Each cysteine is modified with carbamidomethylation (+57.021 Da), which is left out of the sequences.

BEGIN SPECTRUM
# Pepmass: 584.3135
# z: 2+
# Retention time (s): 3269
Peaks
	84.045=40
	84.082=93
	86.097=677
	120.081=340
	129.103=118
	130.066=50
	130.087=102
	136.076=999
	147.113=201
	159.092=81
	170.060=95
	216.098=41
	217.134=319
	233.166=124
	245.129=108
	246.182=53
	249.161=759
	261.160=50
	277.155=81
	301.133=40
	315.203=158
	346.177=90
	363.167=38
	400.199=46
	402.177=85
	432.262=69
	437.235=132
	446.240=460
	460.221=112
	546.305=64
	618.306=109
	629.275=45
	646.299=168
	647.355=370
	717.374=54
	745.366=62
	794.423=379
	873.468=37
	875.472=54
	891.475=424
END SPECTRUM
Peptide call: LYPFTNWVK [99%]
Elemental formula: C59H82N12O13 | Theoretical neutral mass: 1166.6124 Da | Explained intensity: 89% | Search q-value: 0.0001 | Observed mass: 1166.612 Da
Fragment annotation:
* 136.076 = immonium Y
* 249.161 = a2
* 86.097 = immonium L/I
* 446.240 = y7++
* 891.475 = y7
* 794.423 = y6
* 647.355 = y5
* 120.081 = immonium F
* 217.134 = internal PF-CO
* 147.113 = y1
* 646.299 = internal PFTNW
* 437.235 = y7-H2O++
* 129.103 = y1-H2O
* 460.221 = internal PFTN
* 245.129 = internal PF
* 130.087 = y1-NH3
* 84.082 = immonium K-NH3
* 346.177 = internal PFT
* 402.177 = internal TNW
* 159.092 = immonium W
* 277.155 = b2
* 432.262 = y3
* 546.305 = y4
* 745.366 = internal PFTNWV
* 246.182 = y2
* 400.199 = internal NWV
* 216.098 = internal TN
* 301.133 = internal NW
* 363.167 = internal FTN
* 873.468 = y7-H2O

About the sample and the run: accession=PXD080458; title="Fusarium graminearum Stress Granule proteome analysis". The sample under study is from Fusarium graminearum. The sample: extract: stress granule-enriched fraction. Digest: trypsin. MS/MS acquired on Q Exactive.